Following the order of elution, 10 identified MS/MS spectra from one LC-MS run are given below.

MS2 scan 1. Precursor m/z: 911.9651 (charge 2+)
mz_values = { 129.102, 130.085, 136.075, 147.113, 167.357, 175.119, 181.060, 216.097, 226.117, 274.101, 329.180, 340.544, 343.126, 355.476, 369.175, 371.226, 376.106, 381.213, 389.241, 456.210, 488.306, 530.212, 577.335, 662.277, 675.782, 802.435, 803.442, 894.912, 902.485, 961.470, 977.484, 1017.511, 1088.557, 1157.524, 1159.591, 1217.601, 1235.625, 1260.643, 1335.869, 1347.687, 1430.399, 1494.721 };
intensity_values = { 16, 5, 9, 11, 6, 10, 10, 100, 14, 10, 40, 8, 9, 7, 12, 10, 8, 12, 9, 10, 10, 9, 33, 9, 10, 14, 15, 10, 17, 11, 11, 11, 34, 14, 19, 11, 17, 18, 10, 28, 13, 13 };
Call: SQIFSTAADGQTQVEIK
Probability correct: 99%
Elemental formula: C78H127N21O29; Error: +2.6 ppm; Intensity explained: 52%
Fragment matches: 147.113 = y1+ | 389.241 = y3+ | 488.306 = y4+ | 902.485 = y8+ | 1017.511 = y9+ | 1088.557 = y10+ | 1159.591 = y11+ | 1260.643 = y12+ | 1347.687 = y13+ | 1494.721 = y14+ | 216.097 = b2+ | 329.180 = b3+ | 129.102 = y1-H2O+ | 130.085 = y1-NH3+ | 371.226 = y3-H2O+

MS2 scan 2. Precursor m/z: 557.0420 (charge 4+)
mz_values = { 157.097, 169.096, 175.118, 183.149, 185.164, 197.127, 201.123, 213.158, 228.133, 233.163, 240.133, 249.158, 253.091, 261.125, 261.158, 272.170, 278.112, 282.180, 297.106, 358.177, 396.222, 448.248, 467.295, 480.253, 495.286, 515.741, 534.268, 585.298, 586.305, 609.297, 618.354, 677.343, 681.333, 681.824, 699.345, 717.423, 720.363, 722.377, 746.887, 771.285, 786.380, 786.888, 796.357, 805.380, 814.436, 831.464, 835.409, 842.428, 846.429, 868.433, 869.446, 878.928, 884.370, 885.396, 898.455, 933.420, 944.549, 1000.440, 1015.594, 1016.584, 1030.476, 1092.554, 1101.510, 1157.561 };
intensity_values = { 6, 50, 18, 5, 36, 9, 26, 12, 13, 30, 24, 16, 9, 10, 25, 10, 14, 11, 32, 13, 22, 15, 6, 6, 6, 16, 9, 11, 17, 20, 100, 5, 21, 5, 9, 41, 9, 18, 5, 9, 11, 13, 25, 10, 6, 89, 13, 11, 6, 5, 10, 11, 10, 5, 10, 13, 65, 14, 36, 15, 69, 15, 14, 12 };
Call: LVEKPSPLM(+15.99)LAPHDFC(+57.02)NIK
Probability correct: 90%
Elemental formula: C100H161N25O28S2; Error: +0.2 ppm; Intensity explained: 20%
Fragment matches: 534.268 = y4+ | 681.333 = y5+ | 796.357 = y6+ | 933.420 = y7+ | 1030.476 = y8+ | 515.741 = y8++ | 1101.510 = y9+ | 786.380 = y13++ | 213.158 = b2+ | 846.429 = b15++ | 185.164 = a2+ | 786.888 = y13++ M+1

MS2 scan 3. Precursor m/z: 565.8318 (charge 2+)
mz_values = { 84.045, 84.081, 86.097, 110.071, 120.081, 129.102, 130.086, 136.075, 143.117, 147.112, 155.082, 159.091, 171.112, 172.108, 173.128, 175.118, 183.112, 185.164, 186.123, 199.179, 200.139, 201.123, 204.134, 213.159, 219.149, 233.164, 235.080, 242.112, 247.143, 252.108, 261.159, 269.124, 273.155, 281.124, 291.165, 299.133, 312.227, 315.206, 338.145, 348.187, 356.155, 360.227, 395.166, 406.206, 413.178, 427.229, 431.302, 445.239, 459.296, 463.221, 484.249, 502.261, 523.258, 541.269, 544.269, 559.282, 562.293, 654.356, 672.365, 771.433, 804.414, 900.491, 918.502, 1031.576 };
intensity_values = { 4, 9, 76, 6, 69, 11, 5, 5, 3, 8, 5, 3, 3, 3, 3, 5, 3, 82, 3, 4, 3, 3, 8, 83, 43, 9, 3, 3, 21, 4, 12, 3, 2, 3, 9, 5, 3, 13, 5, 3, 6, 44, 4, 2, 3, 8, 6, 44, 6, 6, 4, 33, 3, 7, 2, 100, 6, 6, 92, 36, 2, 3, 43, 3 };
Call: VLFVIGGPGSGK
Probability correct: 99%
Elemental formula: C53H87N13O14; Error: -0.4 ppm; Intensity explained: 90%
Fragment matches: 147.112 = y1+ | 204.134 = y2+ | 291.165 = y3+ | 348.187 = y4+ | 445.239 = y5+ | 502.261 = y6+ | 559.282 = y7+ | 672.365 = y8+ | 771.433 = y9+ | 918.502 = y10+ | 1031.576 = y11+ | 213.159 = b2+ | 360.227 = b3+ | 459.296 = b4+ | 129.102 = y1-H2O+ | 130.086 = y1-NH3+ | 186.123 = y2-H2O+ | 273.155 = y3-H2O+ | 427.229 = y5-H2O+ | 484.249 = y6-H2O+ | 541.269 = y7-H2O+ | 654.356 = y8-H2O+ | 900.491 = y10-H2O+ | 185.164 = a2+ | 431.302 = a4+ | 143.117 = internal IG-CO | 155.082 = internal GP | 171.112 = internal IG | 219.149 = internal FV-CO | 233.164 = internal LF-CO | 242.112 = internal PGS | 247.143 = internal FV | 261.159 = internal LF | 269.124 = internal GGPG | 299.133 = internal GPGS | 84.081 = Imm-K-NH3 | 86.097 = Imm-L/I | 120.081 = Imm-F

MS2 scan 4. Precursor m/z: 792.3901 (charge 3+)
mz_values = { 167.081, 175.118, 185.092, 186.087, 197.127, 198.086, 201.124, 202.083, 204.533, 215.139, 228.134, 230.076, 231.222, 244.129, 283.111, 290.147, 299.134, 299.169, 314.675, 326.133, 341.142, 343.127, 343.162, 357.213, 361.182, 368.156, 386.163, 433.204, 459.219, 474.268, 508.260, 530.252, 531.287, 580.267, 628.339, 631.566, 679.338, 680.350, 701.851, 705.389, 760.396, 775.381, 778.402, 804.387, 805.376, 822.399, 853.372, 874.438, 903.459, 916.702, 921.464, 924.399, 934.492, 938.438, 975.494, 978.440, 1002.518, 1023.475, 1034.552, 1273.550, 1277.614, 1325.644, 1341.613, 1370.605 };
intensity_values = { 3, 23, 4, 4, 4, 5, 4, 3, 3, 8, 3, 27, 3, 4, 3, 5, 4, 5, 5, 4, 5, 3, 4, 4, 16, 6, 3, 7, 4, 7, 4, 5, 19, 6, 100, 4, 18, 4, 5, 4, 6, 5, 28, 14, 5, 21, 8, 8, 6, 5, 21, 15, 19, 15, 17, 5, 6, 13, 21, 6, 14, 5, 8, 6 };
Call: KDLYSNTVLSGGTTM(+15.99)YPGIADR
Probability correct: 99%
Elemental formula: C102H163N27O36S; Error: +0.4 ppm; Intensity explained: 54%
Fragment matches: 175.118 = y1+ | 290.147 = y2+ | 361.182 = y3+ | 474.268 = y4+ | 531.287 = y5+ | 628.339 = y6+ | 314.675 = y6++ | 938.438 = y8+ | 1341.613 = y13+ | 244.129 = b2+ | 357.213 = b3+ | 822.399 = b7+ | 921.464 = b8+ | 1034.552 = b9+ | 874.438 = y8-CH4SO+ | 975.494 = y9-CH4SO+ | 1277.614 = y13-CH4SO+ | 804.387 = b7-H2O+ | 805.376 = b7-NH3+ | 903.459 = b8-H2O+ | 201.124 = internal TV | 202.083 = internal SN

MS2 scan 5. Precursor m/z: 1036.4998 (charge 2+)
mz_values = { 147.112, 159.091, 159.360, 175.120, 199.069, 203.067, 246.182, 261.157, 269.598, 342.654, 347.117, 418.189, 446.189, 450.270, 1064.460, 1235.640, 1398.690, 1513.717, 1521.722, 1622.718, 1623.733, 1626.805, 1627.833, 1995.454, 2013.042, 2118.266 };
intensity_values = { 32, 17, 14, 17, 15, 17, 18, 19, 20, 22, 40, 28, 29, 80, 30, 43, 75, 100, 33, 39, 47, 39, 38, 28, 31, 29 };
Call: GSSDVIDYNGERTLDGFVK
Probability correct: 90%
Elemental formula: C89H138N24O33; Error: -0.4 ppm; Intensity explained: 65%
Fragment matches: 147.112 = y1+ | 246.182 = y2+ | 450.270 = y4+ | 1235.640 = y11+ | 1398.690 = y12+ | 1513.717 = y13+ | 1626.805 = y14+ | 347.117 = b4+ | 446.189 = b5+ | 1622.718 = b15+ | 418.189 = a5+ | 203.067 = internal SD | 1623.733 = b15+ M+1

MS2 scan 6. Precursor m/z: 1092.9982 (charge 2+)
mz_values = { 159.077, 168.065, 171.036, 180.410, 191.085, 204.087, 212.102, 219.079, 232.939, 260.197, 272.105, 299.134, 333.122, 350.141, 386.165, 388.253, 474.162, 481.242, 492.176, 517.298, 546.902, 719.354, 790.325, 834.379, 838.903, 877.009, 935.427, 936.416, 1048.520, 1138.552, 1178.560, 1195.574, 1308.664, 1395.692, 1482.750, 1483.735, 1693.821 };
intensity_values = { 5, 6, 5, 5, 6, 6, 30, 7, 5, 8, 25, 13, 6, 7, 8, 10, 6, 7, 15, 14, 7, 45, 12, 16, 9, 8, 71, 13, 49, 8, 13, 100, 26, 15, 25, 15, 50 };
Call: MSASDPNSSIFLTDSDEQIK
Probability correct: 99%
Elemental formula: C91H145N23O37S; Error: -3.4 ppm; Intensity explained: 84%
Fragment matches: 260.197 = y2+ | 388.253 = y3+ | 517.298 = y4+ | 719.354 = y6+ | 834.379 = y7+ | 935.427 = y8+ | 1048.520 = y9+ | 1195.574 = y10+ | 1308.664 = y11+ | 1395.692 = y12+ | 1482.750 = y13+ | 1693.821 = y15+ | 219.079 = b2+ | 492.176 = b5+ | 1178.560 = y10-NH3+ | 838.903 = y15-NH3++ | 272.105 = b3-H2O+ | 474.162 = b5-H2O+ | 191.085 = a2+ | 159.077 = internal SA | 212.102 = internal PN | 299.134 = internal PNS | 386.165 = internal PNSS

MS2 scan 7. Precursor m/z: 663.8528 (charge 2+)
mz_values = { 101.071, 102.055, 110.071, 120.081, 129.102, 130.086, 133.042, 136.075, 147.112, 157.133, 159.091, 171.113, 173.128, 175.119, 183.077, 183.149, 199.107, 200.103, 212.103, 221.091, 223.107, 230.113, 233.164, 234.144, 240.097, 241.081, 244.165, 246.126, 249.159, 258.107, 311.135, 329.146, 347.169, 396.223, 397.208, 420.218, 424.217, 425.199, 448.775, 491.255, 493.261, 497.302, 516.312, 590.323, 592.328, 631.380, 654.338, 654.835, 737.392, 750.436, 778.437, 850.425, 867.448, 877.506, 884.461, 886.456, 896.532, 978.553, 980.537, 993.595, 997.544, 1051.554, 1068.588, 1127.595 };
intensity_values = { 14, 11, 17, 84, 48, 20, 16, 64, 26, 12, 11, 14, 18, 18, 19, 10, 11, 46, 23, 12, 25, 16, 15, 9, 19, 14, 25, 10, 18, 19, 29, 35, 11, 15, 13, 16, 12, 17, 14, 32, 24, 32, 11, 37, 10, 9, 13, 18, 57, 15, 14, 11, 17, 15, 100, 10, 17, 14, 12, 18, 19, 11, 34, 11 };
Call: AQFLQFVTGTSK
Probability correct: 95%
Elemental formula: C61H95N15O18; Error: -5.2 ppm; Intensity explained: 26%
Fragment matches: 147.112 = y1+ | 234.144 = y2+ | 493.261 = y5+ | 592.328 = y6+ | 867.448 = y8+ | 980.537 = y9+ | 1127.595 = y10+ | 200.103 = b2+ | 347.169 = b3+ | 129.102 = y1-H2O+ | 130.086 = y1-NH3+ | 850.425 = y8-NH3+ | 183.077 = b2-NH3+ | 101.071 = Imm-Q | 120.081 = Imm-F
Looks chimeric with: QEAIFFVAGTSR (2+), giving 175.119 = y1+ | 258.107 = b2+ | 329.146 = b3+ | 420.218 = y4+ | 491.255 = y5+ | 590.323 = y6+ | 737.392 = y7+ | 884.461 = y8+ | 997.544 = y9+

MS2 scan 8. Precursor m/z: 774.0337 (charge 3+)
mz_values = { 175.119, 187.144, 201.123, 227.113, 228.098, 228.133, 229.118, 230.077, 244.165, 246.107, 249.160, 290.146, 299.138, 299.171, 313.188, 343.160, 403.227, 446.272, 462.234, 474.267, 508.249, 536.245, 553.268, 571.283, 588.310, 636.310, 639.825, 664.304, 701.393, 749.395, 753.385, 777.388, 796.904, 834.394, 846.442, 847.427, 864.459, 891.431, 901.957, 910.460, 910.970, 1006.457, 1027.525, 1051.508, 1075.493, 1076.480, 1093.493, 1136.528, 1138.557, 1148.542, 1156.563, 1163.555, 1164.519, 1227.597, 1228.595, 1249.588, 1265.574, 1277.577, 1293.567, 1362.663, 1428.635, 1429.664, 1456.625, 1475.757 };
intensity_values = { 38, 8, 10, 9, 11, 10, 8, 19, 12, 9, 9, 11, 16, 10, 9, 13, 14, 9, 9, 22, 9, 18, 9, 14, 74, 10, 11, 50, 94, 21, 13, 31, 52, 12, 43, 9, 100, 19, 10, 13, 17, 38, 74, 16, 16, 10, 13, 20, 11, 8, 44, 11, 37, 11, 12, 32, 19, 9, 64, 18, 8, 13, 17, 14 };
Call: SREYQLNDSAEYYLNALDR
Probability correct: 99%
Elemental formula: C100H150N28O36; Error: +1.1 ppm; Intensity explained: 75%
Fragment matches: 175.119 = y1+ | 290.146 = y2+ | 403.227 = y3+ | 474.267 = y4+ | 588.310 = y5+ | 701.393 = y6+ | 864.459 = y7+ | 1027.525 = y8+ | 1156.563 = y9+ | 1227.597 = y10+ | 1429.664 = y12+ | 536.245 = b4+ | 664.304 = b5+ | 777.388 = b6+ | 891.431 = b7+ | 1006.457 = b8+ | 1093.493 = b9+ | 1164.519 = b10+ | 1293.567 = b11+ | 1456.625 = b12+ | 571.283 = y5-NH3+ | 846.442 = y7-H2O+ | 847.427 = y7-NH3+ | 1138.557 = y9-H2O+ | 227.113 = b2-NH3+ | 508.249 = a4+ | 636.310 = a5+ | 749.395 = a6+ | 1136.528 = a10+ | 1265.574 = a11+ | 1428.635 = a12+ | 201.123 = internal LD-CO | 228.133 = internal LN | 229.118 = internal LD | 230.077 = internal ND | 299.171 = internal LNA | 343.160 = internal LND | 462.234 = internal YLNA | 1228.595 = y10+ M+1

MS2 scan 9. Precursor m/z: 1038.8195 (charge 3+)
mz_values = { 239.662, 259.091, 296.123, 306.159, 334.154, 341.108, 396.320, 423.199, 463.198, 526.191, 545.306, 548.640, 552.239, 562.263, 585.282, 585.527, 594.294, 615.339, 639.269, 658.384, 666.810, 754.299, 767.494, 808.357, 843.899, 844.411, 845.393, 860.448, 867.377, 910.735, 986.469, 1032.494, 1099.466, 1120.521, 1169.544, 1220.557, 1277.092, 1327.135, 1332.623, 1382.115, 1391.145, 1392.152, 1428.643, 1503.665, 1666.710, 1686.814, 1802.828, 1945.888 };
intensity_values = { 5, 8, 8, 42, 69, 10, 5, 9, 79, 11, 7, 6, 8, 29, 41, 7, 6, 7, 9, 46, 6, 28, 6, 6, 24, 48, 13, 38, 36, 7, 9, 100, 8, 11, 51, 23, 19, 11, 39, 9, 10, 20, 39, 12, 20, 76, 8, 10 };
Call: FWEVISDEHGIDPSGIYHGDSDLQLER
Probability correct: 90%
Elemental formula: C138H200N36O47; Error: +0.0 ppm; Intensity explained: 70%
Fragment matches: 545.306 = y4+ | 658.384 = y5+ | 860.448 = y7+ | 1032.494 = y9+ | 1169.544 = y10+ | 585.282 = y10++ | 1332.623 = y11+ | 666.810 = y11++ | 1686.814 = y15+ | 843.899 = y15++ | 986.469 = y18++ | 1220.557 = y22++ | 1277.092 = y23++ | 1391.145 = y25++ | 334.154 = b2+ | 463.198 = b3+ | 562.263 = b4+ | 1428.643 = b12+ | 1945.888 = b17+ | 306.159 = a2+ | 423.199 = internal HGID

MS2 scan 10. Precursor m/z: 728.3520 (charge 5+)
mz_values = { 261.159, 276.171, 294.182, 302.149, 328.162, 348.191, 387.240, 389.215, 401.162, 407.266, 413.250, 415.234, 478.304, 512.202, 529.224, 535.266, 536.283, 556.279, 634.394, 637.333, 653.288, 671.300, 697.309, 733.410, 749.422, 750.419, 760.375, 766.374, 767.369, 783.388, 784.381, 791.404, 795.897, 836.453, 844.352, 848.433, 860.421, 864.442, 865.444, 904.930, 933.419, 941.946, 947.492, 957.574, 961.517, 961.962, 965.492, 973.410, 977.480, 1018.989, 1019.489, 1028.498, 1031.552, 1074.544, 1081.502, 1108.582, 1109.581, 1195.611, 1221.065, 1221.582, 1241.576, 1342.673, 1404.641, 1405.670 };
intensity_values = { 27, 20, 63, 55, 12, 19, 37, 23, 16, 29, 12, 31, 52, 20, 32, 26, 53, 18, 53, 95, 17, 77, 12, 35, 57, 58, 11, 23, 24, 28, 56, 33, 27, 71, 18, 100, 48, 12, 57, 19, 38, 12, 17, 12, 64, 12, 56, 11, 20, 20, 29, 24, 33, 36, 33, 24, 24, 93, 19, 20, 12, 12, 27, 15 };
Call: AAQGIDDIPFGITSNTDIFKEYEM(+15.99)ESDGVALFK
Probability correct: 99%
Elemental formula: C162H245N37O56S; Error: +1.5 ppm; Intensity explained: 39%
Fragment matches: 294.182 = y2+ | 407.266 = y3+ | 478.304 = y4+ | 634.394 = y6+ | 749.422 = y7+ | 836.453 = y8+ | 965.492 = y9+ | 1241.576 = y11+ | 1404.641 = y12+ | 904.930 = y15++ | 1018.989 = y17++ | 328.162 = b4+ | 556.279 = b6+ | 671.300 = b7+ | 784.381 = b8+ | 1028.498 = b10+ | 276.171 = y2-H2O+ | 947.492 = y9-H2O+ | 653.288 = b7-H2O+ | 766.374 = b8-H2O+ | 302.149 = internal PFG | 415.234 = internal IPFG | 1019.489 = y17++ M+1
Looks chimeric with: VDLGDVHFLHLTDGAEYYDITFVDR (4+), giving 389.215 = y3+ | 536.283 = y4+ | 637.333 = y5+ | 750.419 = y6+ | 865.444 = y7+

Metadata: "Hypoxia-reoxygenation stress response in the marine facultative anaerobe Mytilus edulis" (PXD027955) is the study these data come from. Organism: Mytilus edulis. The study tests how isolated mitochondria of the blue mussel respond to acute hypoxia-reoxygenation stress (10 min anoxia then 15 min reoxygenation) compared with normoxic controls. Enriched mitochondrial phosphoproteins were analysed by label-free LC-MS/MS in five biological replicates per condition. Digestion enzyme: trypsin. The measurements were made on Q Exactive.